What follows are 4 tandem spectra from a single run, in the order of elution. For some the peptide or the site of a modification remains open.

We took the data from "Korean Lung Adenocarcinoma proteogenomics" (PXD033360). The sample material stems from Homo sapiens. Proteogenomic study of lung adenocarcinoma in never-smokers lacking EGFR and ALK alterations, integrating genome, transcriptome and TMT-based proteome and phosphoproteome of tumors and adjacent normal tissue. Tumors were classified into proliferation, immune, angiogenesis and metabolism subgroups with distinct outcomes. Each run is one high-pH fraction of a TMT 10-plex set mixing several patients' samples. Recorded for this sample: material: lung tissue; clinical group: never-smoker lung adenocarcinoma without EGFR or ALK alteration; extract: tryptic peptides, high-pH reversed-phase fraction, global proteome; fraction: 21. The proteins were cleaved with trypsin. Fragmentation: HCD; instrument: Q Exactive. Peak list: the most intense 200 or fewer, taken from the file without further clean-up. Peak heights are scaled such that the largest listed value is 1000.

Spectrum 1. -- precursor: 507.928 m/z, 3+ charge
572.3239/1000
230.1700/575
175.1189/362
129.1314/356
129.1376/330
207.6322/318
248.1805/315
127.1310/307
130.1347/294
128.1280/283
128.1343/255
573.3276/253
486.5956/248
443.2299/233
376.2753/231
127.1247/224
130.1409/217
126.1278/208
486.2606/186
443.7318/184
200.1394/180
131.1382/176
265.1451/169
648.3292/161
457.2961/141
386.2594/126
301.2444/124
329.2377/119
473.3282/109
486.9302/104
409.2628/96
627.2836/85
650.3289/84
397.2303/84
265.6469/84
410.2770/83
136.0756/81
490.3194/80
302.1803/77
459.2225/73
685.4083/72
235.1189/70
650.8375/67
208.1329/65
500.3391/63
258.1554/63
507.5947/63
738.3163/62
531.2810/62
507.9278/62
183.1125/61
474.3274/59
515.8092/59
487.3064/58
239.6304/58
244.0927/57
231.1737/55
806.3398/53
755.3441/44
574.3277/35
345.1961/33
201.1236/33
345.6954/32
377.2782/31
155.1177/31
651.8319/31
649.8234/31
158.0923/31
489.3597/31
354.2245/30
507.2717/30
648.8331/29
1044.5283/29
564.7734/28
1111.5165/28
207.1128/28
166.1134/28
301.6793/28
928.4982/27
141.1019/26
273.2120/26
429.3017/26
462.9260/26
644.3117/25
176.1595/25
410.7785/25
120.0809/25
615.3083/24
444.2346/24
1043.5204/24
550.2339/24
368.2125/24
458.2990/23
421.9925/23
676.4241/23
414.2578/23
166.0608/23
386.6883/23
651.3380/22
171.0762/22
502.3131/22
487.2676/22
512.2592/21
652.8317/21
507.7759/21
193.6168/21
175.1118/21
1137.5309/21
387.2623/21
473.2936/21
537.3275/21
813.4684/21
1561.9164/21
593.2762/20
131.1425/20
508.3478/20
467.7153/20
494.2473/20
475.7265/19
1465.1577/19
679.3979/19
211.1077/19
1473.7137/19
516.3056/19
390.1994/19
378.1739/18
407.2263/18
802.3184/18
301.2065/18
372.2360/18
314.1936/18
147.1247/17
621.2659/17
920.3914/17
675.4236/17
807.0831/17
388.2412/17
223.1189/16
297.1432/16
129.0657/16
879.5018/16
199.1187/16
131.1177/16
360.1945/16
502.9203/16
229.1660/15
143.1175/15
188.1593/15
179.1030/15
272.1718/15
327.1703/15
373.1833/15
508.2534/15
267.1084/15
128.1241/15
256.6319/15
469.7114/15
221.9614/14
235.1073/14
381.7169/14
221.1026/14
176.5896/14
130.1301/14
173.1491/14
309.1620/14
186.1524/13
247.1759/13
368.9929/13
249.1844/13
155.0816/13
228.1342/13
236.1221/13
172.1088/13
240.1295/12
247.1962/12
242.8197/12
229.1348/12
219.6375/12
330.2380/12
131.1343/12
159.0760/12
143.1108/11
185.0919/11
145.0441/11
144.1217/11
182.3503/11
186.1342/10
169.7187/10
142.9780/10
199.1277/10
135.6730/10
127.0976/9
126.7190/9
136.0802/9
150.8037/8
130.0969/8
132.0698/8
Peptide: (+229.16)-VGADLQDDM(+15.99)RR via the M+1 peak
How sure: 99%
Molecular formula: C58[13C]4H106N19[15N]O22S
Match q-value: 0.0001
Fragment ions: 572.3239 (b4); 230.1700 (cleaved tag); 175.1189 (y1); 129.1314 (reporter ion); 129.1376 (reporter ion); 207.6322 (y3-CH4SO++); 127.1310 (reporter ion); 130.1347 (reporter ion); 128.1280 (reporter ion); 128.1343 (reporter ion); 573.3276 (b4 isotope); 486.5956 (precursor-CH4SO+++ isotope); 127.1247 (reporter ion); 130.1409 (reporter ion); 126.1278 (reporter ion); 486.2606 (precursor-CH4SO+++); 131.1382 (reporter ion); 265.1451 (y4-CH4SO++); 457.2961 (b3); 386.2594 (b2); 301.2444 (a1); 329.2377 (b1); 486.9302 (precursor-CH4SO+++ 2nd isotope); 265.6469 (y4-CH4SO++ isotope); 685.4083 (b5); 208.1329 (y3-CH4SO++ isotope); 507.5947 (precursor+++); 507.9278 (precursor+++ isotope); 239.6304 (y3++); 244.0927 (int GAD); 231.1737 (cleaved tag isotope); 574.3277 (b4 2nd isotope); 158.0923 (y1-NH3); 1044.5283 (b8 isotope); 166.1134 (y2++); 928.4982 (b7); 429.3017 (a3); 644.3117 (y5-CH4SO); 1043.5204 (b8); 458.2990 (b3 isotope); 414.2578 (y3-CH4SO); 487.2676 (precursor-CH4SO+++ 3rd isotope); 387.2623 (b2 isotope); 813.4684 (b6); 593.2762 (y4); 131.1425 (reporter ion); 314.1936 (y2-NH3); 297.1432 (y4++); 128.1241 (reporter ion); 130.1301 (reporter ion); 240.1295 (y3++ isotope); 330.2380 (b1 isotope); 131.1343 (reporter ion)

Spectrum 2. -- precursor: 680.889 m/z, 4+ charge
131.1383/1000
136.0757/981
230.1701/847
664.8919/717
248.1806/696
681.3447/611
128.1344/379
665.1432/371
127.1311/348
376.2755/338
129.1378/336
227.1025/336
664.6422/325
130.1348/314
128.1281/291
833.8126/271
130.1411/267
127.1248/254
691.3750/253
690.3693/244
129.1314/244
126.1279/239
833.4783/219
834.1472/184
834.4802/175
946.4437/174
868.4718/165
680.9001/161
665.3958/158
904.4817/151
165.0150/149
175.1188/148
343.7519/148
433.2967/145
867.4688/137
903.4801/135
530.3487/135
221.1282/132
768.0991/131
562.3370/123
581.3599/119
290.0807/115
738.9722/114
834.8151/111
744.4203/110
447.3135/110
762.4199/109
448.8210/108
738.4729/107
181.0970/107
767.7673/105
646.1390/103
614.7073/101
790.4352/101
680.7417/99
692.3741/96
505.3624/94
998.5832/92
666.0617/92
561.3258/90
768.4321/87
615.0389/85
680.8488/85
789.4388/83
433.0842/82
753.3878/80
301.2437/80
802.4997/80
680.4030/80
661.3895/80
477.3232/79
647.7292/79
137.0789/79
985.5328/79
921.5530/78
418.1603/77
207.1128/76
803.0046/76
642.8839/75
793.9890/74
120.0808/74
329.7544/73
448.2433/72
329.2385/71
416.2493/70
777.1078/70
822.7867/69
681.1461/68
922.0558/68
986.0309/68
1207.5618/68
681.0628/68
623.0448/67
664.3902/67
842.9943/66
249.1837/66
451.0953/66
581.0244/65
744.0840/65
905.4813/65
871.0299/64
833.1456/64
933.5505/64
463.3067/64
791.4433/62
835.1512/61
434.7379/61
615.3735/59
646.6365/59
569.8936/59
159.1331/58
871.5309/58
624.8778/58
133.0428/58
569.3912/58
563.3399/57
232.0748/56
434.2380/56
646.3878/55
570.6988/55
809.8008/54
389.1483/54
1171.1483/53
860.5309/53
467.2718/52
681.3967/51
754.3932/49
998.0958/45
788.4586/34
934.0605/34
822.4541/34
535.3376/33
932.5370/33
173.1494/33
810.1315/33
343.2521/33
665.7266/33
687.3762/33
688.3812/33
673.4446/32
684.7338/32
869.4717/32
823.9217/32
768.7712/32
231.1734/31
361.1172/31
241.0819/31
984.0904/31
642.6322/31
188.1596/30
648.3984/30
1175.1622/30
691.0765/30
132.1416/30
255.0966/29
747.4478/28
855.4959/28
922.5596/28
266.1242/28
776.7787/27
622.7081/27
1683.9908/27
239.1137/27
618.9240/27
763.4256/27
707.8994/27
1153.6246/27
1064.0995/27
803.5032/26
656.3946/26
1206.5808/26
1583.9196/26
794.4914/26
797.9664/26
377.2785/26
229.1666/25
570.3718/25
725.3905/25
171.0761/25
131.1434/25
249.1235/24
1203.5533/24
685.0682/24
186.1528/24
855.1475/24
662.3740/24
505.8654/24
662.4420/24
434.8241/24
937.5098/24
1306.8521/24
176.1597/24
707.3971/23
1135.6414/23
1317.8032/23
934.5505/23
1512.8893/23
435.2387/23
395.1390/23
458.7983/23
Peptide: (+229.16)-VK(+229.16)PLLQVSRQEEEMM(+15.99)AK(+229.16) via the M+1 peak
How sure: 40%
Other candidates: (+229.16)-VK(+229.16)PLLQVSRQ(+0.98)EEEM(+15.99)MAK(+229.16) [20%]; (+229.16)-VK(+229.16)PLLQVSRQ(+0.98)EEEMM(+15.99)AK(+229.16) [10%]
Fragment ions for the first candidate: 131.1383 (reporter ion); 230.1701 (cleaved tag); 664.8919 (precursor-CH4SO++++ isotope); 128.1344 (reporter ion); 665.1432 (precursor-CH4SO++++ 2nd isotope); 127.1311 (reporter ion); 376.2755 (y1); 129.1378 (reporter ion); 664.6422 (precursor-CH4SO++++); 130.1348 (reporter ion); 128.1281 (reporter ion); 130.1411 (reporter ion); 127.1248 (reporter ion); 129.1314 (reporter ion); 126.1279 (reporter ion); 665.3958 (precursor-CH4SO++++ 3rd isotope); 343.7519 (b2++); 530.3487 (y3-CH4SO); 447.3135 (y2); 448.8210 (b4++); 790.4352 (y5-CH4SO); 505.3624 (b5++); 301.2437 (a1); 661.3895 (y4-CH4SO); 329.2385 (b1); 623.0448 (b12+++ isotope); 791.4433 (y5-CH4SO isotope); 569.8936 (b6++ isotope); 569.3912 (b6++); 860.5309 (b11-NH3++); 231.1734 (cleaved tag isotope); 132.1416 (reporter ion isotope); 622.7081 (b12+++); 618.9240 (b7++); 377.2785 (y1 isotope); 725.3905 (y4); 131.1434 (reporter ion); 505.8654 (b5++ isotope); 662.4420 (b8++); 1306.8521 (b8-NH3)

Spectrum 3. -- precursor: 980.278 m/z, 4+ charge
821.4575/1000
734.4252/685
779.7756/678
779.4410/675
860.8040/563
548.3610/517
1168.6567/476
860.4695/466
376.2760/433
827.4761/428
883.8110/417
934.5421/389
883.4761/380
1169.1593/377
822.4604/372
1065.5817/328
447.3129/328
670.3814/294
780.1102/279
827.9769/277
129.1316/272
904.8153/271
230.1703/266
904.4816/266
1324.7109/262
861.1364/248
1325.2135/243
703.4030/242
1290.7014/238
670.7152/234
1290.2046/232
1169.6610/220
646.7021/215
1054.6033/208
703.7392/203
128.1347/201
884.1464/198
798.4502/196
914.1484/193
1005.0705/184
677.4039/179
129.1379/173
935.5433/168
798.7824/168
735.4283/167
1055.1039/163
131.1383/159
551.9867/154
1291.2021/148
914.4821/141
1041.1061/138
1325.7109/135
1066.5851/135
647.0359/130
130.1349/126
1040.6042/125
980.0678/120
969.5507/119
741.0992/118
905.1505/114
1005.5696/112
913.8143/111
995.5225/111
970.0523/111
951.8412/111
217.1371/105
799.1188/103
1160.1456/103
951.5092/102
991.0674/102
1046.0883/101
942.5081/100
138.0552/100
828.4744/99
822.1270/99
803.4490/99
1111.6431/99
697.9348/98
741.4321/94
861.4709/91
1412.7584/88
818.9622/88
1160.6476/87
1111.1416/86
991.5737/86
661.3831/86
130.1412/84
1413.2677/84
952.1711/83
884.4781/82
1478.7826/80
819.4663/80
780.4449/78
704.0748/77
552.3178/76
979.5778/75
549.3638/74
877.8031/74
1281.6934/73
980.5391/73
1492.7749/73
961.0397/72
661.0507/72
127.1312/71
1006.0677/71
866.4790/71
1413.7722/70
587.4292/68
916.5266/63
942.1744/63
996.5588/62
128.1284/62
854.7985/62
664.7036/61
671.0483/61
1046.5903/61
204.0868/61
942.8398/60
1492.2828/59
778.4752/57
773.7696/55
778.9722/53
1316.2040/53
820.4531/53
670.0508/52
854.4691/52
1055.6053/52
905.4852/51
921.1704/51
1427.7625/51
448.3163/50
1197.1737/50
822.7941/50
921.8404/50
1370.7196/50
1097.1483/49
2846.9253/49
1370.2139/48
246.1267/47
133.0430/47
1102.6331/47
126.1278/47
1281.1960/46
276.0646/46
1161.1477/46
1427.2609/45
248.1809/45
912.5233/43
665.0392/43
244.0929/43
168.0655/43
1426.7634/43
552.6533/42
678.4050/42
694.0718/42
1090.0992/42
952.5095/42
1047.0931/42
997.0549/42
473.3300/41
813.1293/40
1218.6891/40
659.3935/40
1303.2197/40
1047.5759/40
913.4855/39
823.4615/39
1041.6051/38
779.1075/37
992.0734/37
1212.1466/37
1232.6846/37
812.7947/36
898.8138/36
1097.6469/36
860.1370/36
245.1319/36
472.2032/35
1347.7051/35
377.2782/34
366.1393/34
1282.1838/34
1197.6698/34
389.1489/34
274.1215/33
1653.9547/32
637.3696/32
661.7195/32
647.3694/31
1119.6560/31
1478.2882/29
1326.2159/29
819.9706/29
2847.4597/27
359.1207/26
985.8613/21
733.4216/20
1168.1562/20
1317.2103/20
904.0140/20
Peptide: (+229.16)-K(+229.16)PRPTRAEGSDVANAVLDGADC(+57.02)IMLSGETAK(+229.16) via the M+1 peak
How sure: 99%
Molecular formula: C157[13C]12H285N44[15N]3O54S2
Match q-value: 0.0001
Fragment ions: 821.4575 (y6); 734.4252 (y5); 779.7756 (b18+++ isotope); 779.4410 (b18+++); 860.8040 (b21+++ isotope); 548.3610 (y3); 1168.6567 (b18++); 860.4695 (b21+++); 376.2760 (y1); 827.4761 (b11++); 934.5421 (y7); 1169.1593 (b18++ isotope); 822.4604 (b20+++ isotope); 1065.5817 (y8); 447.3129 (y2); 670.3814 (b15+++); 780.1102 (b18+++ 2nd isotope); 827.9769 (b11++ isotope); 129.1316 (reporter ion); 230.1703 (cleaved tag); 861.1364 (b21+++ 2nd isotope); 703.4030 (b16+++); 1290.7014 (b21++ isotope); 670.7152 (b15+++ isotope); 1290.2046 (b21++); 1169.6610 (b18++ 2nd isotope); 646.7021 (b14+++); 1054.6033 (b16++); 703.7392 (b16+++ isotope); 128.1347 (reporter ion); 798.4502 (b19+++); 914.1484 (b22+++ isotope); 1005.0705 (b15++); 677.4039 (y4); 129.1379 (reporter ion); 935.5433 (y7 isotope); 798.7824 (b19+++ isotope); 735.4283 (y5 isotope); 1055.1039 (b16++ isotope); 131.1383 (reporter ion); 551.9867 (b11+++); 1291.2021 (b21++ 2nd isotope); 914.4821 (b22+++ 2nd isotope); 1066.5851 (y8 isotope); 647.0359 (b14+++ isotope); 130.1349 (reporter ion); 969.5507 (b14++); 741.0992 (b17+++); 1005.5696 (b15++ isotope); 913.8143 (b22+++); 970.0523 (b14++ isotope); 951.8412 (b23+++ isotope); 217.1371 (int IM-CO); 799.1188 (b19+++ 2nd isotope); 1160.1456 (b18-NH3++); 951.5092 (b23+++); 1046.0883 (b16-NH3++); 828.4744 (b11++ 2nd isotope); 822.1270 (b20+++); 803.4490 (y6-H2O); 1111.6431 (b17++ isotope); 697.9348 (b8++); 741.4321 (b17+++ isotope); 861.4709 (b21+++ 3rd isotope); 818.9622 (b11-NH3++); 1160.6476 (b18-NH3++ isotope); 1111.1416 (b17++); 130.1412 (reporter ion); 952.1711 (b23+++ 2nd isotope); 819.4663 (b11-NH3++ isotope); 780.4449 (b18+++ 3rd isotope); 704.0748 (b16+++ 2nd isotope); 552.3178 (b11+++ isotope); 549.3638 (y3 isotope); 1281.6934 (b21-H2O++ isotope); 1492.7749 (b24++ isotope); 961.0397 (b14-NH3++); 127.1312 (reporter ion); 1006.0677 (b15++ 2nd isotope); 587.4292 (b1); 916.5266 (y7-H2O); 996.5588 (b15-NH3++); 128.1284 (reporter ion); 671.0483 (b15+++ 2nd isotope); 1046.5903 (b16-NH3++ isotope); 1492.2828 (b24++); 1055.6053 (b16++ 2nd isotope); 1427.7625 (b23++ 2nd isotope); 448.3163 (y2 isotope); 1197.1737 (b19++); 822.7941 (b20+++ 2nd isotope); 1370.7196 (b22++ isotope); 1370.2139 (b22++); 246.1267 (int C(+57.02)I-CO); 133.0430 (imm C(cam)); 1102.6331 (b17-NH3++); 126.1278 (reporter ion); 1281.1960 (b21-H2O++); 276.0646 (int DC(+57.02)); 1161.1477 (b18-NH3++ 2nd isotope); 1427.2609 (b23++ isotope); 912.5233 (b13++); 244.0929 (int DGA); 1426.7634 (b23++); 552.6533 (b11+++ 2nd isotope); 678.4050 (y4 isotope); 952.5095 (b23+++ 3rd isotope); 1047.0931 (b16-NH3++ 2nd isotope); 997.0549 (b15-NH3++ isotope); 659.3935 (y4-H2O); 1047.5759 (y8-H2O); 1232.6846 (b20++); 245.1319 (int IM); 377.2782 (y1 isotope); 1282.1838 (b21-H2O++ 2nd isotope); 1197.6698 (b19++ isotope); 389.1489 (int DC(+57.02)I); 274.1215 (int C(+57.02)I); 1653.9547 (b11); 647.3694 (b14+++ 2nd isotope); 819.9706 (b11-NH3++ 2nd isotope); 359.1207 (int DGAD); 904.0140 (b13-NH3++)

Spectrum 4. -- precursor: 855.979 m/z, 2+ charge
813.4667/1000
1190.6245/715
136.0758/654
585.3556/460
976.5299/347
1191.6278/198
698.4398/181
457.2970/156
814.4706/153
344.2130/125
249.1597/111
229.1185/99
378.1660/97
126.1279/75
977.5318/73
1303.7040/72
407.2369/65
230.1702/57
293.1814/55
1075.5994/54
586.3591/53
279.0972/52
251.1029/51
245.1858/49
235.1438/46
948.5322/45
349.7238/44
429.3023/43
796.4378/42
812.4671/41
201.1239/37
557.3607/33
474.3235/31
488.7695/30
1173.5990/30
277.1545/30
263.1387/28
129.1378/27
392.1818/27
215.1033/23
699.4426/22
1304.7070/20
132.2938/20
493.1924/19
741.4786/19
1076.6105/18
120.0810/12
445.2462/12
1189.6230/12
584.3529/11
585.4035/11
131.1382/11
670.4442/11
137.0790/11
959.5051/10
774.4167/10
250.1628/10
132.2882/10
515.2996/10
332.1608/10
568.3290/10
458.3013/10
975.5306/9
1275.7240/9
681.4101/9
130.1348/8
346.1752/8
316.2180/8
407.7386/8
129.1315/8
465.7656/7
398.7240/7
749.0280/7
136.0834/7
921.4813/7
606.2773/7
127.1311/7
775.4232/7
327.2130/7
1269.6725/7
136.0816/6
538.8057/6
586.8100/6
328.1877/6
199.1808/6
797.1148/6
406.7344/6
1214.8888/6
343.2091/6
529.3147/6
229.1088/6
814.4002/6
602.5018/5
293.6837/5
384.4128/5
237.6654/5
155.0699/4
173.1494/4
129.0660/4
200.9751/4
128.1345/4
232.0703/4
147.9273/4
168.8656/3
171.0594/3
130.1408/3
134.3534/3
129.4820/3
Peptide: (+229.16)-NLQLDYVDLYLI
How sure: 99%
Molecular formula: C78[13C]4H128N15[15N]O23
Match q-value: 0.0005
Cleavage: one end was not made by the enzyme
Fragment ions: 813.4667 (b5); 1190.6245 (b8); 136.0758 (imm Y); 585.3556 (b3); 976.5299 (b6); 1191.6278 (b8 isotope); 698.4398 (b4); 457.2970 (b2); 814.4706 (b5 isotope); 344.2130 (b1); 249.1597 (int LY-CO); 229.1185 (int LD); 378.1660 (int DYV); 126.1279 (reporter ion); 977.5318 (b6 isotope); 1303.7040 (b9); 230.1702 (cleaved tag); 1075.5994 (b7); 586.3591 (b3 isotope); 279.0972 (int DY); 251.1029 (int DY-CO); 245.1858 (y2); 235.1438 (int YV-CO); 948.5322 (a6); 429.3023 (a2); 796.4378 (b5-NH3); 201.1239 (int LD-CO); 557.3607 (a3); 1173.5990 (b8-NH3); 277.1545 (int LY); 263.1387 (int YV); 129.1378 (reporter ion); 392.1818 (int LDY); 215.1033 (int VD); 699.4426 (b4 isotope); 1304.7070 (b9 isotope); 493.1924 (int DYVD); 1076.6105 (b7 isotope); 131.1382 (reporter ion); 670.4442 (a4); 137.0790 (imm Y isotope); 959.5051 (b6-NH3); 250.1628 (int LY-CO isotope); 568.3290 (b3-NH3); 458.3013 (b2 isotope); 681.4101 (b4-NH3); 130.1348 (reporter ion); 316.2180 (a1); 129.1315 (reporter ion); 127.1311 (reporter ion); 328.1877 (int VDL); 128.1345 (reporter ion); 130.1408 (reporter ion)